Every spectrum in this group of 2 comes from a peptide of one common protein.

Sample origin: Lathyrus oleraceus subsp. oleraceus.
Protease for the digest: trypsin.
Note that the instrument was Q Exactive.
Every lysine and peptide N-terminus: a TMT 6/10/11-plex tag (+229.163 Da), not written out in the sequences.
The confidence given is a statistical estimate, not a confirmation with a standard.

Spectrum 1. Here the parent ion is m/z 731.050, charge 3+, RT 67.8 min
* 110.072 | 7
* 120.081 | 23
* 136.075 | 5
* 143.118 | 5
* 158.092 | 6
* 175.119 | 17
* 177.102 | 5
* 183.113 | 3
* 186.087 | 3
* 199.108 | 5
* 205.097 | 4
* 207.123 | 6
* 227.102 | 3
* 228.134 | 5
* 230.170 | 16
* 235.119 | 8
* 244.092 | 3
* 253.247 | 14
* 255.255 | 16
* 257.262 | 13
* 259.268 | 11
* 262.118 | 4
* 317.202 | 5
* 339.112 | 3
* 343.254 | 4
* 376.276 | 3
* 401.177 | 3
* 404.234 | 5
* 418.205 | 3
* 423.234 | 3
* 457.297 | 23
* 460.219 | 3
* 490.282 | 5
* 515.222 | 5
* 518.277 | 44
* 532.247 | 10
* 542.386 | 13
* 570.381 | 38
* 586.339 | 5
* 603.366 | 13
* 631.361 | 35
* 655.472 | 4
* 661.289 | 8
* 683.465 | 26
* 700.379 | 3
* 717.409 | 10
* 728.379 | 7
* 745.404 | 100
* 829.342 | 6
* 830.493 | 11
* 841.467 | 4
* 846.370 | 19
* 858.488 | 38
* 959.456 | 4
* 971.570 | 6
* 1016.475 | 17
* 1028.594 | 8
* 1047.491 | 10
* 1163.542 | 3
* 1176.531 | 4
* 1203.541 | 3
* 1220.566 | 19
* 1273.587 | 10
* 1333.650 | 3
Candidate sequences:
#1 SSNLNLLGFGINAENNER, 99%
Interpreted peaks:
* 110.072 | 7 (unknown)
* 120.081 | 23 (imm F)
* 136.075 | 5 (unknown)
* 143.118 | 5 (unknown)
* 158.092 | 6 (y1-NH3)
* 175.119 | 17 (y1)
* 177.102 | 5 (internal-GF-CO)
* 183.113 | 3 (unknown)
* 186.087 | 3 (internal-NA)
* 199.108 | 5 (unknown)
* 205.097 | 4 (internal-GF)
* 207.123 | 6 (unknown)
* 227.102 | 3 (unknown)
* 228.134 | 5 (internal-NL)
* 230.170 | 16 (whole tag)
* 235.119 | 8 (unknown)
* 244.092 | 3 (internal-EN)
* 253.247 | 14 (unknown)
* 255.255 | 16 (unknown)
* 257.262 | 13 (unknown)
* 259.268 | 11 (unknown)
* 262.118 | 4 (internal-GFG)
* 317.202 | 5 (b1)
* 339.112 | 3 (unknown)
* 343.254 | 4 (unknown)
* 376.276 | 3 (unknown)
* 401.177 | 3 (y3-NH3)
* 404.234 | 5 (b2)
* 418.205 | 3 (y3)
* 423.234 | 3 (unknown)
* 457.297 | 23 (unknown)
* 460.219 | 3 (unknown)
* 490.282 | 5 (a3)
* 515.222 | 5 (y4-NH3)
* 518.277 | 44 (b3)
* 532.247 | 10 (y4)
* 542.386 | 13 (unknown)
* 570.381 | 38 (unknown)
* 586.339 | 5 (unknown)
* 603.366 | 13 (a4)
* 631.361 | 35 (b4)
* 655.472 | 4 (unknown)
* 661.289 | 8 (y5)
* 683.465 | 26 (unknown)
* 700.379 | 3 (unknown)
* 717.409 | 10 (a5)
* 728.379 | 7 (b5-NH3)
* 745.404 | 100 (b5)
* 829.342 | 6 (y7-NH3)
* 830.493 | 11 (a6)
* 841.467 | 4 (b6-NH3)
* 846.370 | 19 (y7)
* 858.488 | 38 (b6)
* 959.456 | 4 (y8)
* 971.570 | 6 (b7)
* 1016.475 | 17 (y9)
* 1028.594 | 8 (b8)
* 1047.491 | 10 (unknown)
* 1163.542 | 3 (y10)
* 1176.531 | 4 (unknown)
* 1203.541 | 3 (y11-NH3)
* 1220.566 | 19 (y11)
* 1273.587 | 10 (unknown)
* 1333.650 | 3 (y12)

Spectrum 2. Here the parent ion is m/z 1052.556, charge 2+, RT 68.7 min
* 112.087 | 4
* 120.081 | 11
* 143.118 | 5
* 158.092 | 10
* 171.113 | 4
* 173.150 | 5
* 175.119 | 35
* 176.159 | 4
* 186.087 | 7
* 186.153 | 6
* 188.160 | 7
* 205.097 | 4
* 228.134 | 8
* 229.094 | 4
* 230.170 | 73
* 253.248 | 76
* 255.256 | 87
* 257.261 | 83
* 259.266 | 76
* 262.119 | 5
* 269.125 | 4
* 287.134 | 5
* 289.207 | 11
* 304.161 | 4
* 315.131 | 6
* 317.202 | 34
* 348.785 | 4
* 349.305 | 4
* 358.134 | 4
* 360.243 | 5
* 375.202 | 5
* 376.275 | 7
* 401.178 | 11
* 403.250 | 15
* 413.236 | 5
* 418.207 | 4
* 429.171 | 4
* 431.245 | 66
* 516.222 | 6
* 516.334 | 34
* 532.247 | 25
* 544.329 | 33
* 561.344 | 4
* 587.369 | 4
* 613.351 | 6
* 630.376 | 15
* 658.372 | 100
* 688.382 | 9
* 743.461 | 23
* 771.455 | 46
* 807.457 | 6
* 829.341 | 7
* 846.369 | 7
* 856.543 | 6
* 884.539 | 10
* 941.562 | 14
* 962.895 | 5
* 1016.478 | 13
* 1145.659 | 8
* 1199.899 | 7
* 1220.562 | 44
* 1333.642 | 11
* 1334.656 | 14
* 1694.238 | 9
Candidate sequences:
#1 SNLNLLGFGINAENNER, 99%
Interpreted peaks:
* 112.087 | 4 (imm R-NH3)
* 120.081 | 11 (imm F)
* 143.118 | 5 (internal-LG-CO)
* 158.092 | 10 (y1-NH3)
* 171.113 | 4 (internal-LG)
* 173.150 | 5 (unknown)
* 175.119 | 35 (y1)
* 176.159 | 4 (unknown)
* 186.087 | 7 (internal-NA)
* 186.153 | 6 (unknown)
* 188.160 | 7 (unknown)
* 205.097 | 4 (internal-GF)
* 228.134 | 8 (internal-NL)
* 229.094 | 4 (internal-NN)
* 230.170 | 73 (whole tag)
* 253.248 | 76 (unknown)
* 255.256 | 87 (unknown)
* 257.261 | 83 (unknown)
* 259.266 | 76 (unknown)
* 262.119 | 5 (internal-GFG)
* 269.125 | 4 (unknown)
* 287.134 | 5 (y2-NH3)
* 289.207 | 11 (a1)
* 304.161 | 4 (y2)
* 315.131 | 6 (internal-NAE)
* 317.202 | 34 (b1)
* 348.785 | 4 (unknown)
* 349.305 | 4 (unknown)
* 358.134 | 4 (internal-ENN)
* 360.243 | 5 (unknown)
* 375.202 | 5 (internal-LGFG)
* 376.275 | 7 (unknown)
* 401.178 | 11 (y3-NH3)
* 403.250 | 15 (a2)
* 413.236 | 5 (b2-H2O)
* 418.207 | 4 (y3)
* 429.171 | 4 (internal-NAEN)
* 431.245 | 66 (b2)
* 516.222 | 6 (unknown)
* 516.334 | 34 (a3)
* 532.247 | 25 (y4)
* 544.329 | 33 (b3)
* 561.344 | 4 (unknown)
* 587.369 | 4 (unknown)
* 613.351 | 6 (unknown)
* 630.376 | 15 (a4)
* 658.372 | 100 (b4)
* 688.382 | 9 (unknown)
* 743.461 | 23 (a5)
* 771.455 | 46 (b5)
* 807.457 | 6 (unknown)
* 829.341 | 7 (y7-NH3)
* 846.369 | 7 (y7)
* 856.543 | 6 (a6)
* 884.539 | 10 (b6)
* 941.562 | 14 (b7)
* 962.895 | 5 (unknown)
* 1016.478 | 13 (y9)
* 1145.659 | 8 (b9)
* 1199.899 | 7 (unknown)
* 1220.562 | 44 (y11)
* 1333.642 | 11 (y12)
* 1334.656 | 14 (y12 iso1)
* 1694.238 | 9 (unknown)

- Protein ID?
  Convicilin (cvc, Q9M3X6, Pisum sativum).

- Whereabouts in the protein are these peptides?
  SSNLNLLGFGINAENNER (527-544), SNLNLLGFGINAENNER (528-544).

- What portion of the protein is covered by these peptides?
  Sequence coverage is 3% (18 of 613 residues).